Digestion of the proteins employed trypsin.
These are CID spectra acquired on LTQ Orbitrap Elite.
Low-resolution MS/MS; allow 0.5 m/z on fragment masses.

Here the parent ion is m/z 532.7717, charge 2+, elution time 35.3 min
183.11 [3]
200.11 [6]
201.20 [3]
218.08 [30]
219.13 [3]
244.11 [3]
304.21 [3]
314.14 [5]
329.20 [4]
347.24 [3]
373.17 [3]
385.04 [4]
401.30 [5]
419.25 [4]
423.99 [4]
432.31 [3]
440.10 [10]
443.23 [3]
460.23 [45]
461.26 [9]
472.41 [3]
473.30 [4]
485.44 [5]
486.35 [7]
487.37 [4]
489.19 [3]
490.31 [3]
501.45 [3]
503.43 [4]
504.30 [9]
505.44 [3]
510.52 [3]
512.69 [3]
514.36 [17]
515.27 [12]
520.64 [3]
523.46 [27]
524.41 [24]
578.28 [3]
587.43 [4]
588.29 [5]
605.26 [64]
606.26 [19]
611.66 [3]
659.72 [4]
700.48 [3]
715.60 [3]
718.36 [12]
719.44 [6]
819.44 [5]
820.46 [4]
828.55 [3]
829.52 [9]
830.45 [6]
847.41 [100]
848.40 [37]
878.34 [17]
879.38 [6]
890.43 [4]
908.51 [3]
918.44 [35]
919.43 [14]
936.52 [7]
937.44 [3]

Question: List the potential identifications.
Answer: REGFDLEAK (99%)

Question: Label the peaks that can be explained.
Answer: 200.11 = y2-H2O+, 218.08 = y2+, 329.20 = y3-H2O+, 347.24 = y3+, 443.23 = y4-NH3+, 460.23 = y4+, 461.26 = y4+ iso1, 473.30 = b4-NH3+, 588.29 = b5-NH3+, 605.26 = b5+, 606.26 = b5+ iso1, 718.36 = b6+, 719.44 = b6+ iso1, 819.44 = a7+, 829.52 = b7-H2O+, 847.41 = b7+, 848.40 = b7+ iso1, 908.51 = y8+, 918.44 = b8+, 919.43 = b8+ iso1

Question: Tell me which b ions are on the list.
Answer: b5, b6, b7 and b8.

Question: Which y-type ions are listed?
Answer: y2, y3, y4 and y8.

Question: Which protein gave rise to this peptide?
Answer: Phosphoribosylformylglycinamidine synthase (purL, A0AAX3H3P0), residues 19 to 27; number of other genes with the same peptide: 1.